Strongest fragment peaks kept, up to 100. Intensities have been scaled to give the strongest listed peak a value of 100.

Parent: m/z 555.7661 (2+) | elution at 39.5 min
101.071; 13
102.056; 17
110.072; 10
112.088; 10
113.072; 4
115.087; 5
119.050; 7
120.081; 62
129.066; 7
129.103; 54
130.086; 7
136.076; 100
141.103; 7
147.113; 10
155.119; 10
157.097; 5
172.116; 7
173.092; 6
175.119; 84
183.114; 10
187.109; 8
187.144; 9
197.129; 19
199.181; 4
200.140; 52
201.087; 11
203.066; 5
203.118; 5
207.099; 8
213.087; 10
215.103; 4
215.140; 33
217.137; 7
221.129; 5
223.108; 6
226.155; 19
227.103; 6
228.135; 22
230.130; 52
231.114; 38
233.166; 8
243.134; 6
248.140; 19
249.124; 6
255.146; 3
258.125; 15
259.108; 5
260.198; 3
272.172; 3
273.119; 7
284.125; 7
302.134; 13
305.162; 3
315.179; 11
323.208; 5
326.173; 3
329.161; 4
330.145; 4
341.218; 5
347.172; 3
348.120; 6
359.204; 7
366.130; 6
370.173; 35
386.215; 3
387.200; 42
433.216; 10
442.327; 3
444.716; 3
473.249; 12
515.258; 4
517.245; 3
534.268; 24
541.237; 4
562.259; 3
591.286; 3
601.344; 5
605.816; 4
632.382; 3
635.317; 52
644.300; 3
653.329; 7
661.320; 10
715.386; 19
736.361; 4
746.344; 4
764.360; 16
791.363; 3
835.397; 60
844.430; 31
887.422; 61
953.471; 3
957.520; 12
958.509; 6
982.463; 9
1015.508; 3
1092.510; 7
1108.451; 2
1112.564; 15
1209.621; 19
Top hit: QFAETFPDR, almost certain
Modifications: none
Molecular formula: C50H71N13O16
Calculated mass: 1109.5142 Da
Precursor error: +3.1 ppm
Backbone bonds with an ion: 7 of 8
Observed mass: 1109.518 Da
Stretches of unproven order: P7-D8
Interpreted peaks: [(101.071, "a1"), (102.056, "E immonium"), (112.088, "R-17 immonium"), (120.081, "F immonium"), (175.119, "y1"), (248.140, "a2"), (258.125, "b2-18"), (259.108, "b2-17"), (273.119, "y2-17"), (284.125, "internal AET-18"), (302.134, "internal AET"), (329.161, "b3-18"), (330.145, "b3-17"), (347.172, "b3"), (370.173, "y3-17"), (387.200, "y3"), (517.245, "y4-17"), (534.268, "y4"), (635.317, "y5"), (746.344, "y6-18"), (764.360, "y6"), (835.397, "y7"), (982.463, "y8")]
Further peaks fit a co-eluting peptide: NILLPPKPEVEGSNR (3+, m/z 554.98): b2 228.135, b3 341.218, y4 433.216, y5 562.259, y8 887.422, y11 1209.621

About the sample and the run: Conditions of this sample: material: cell pellet. The digest was prepared with trypsin. The spectra were recorded on Q Exactive.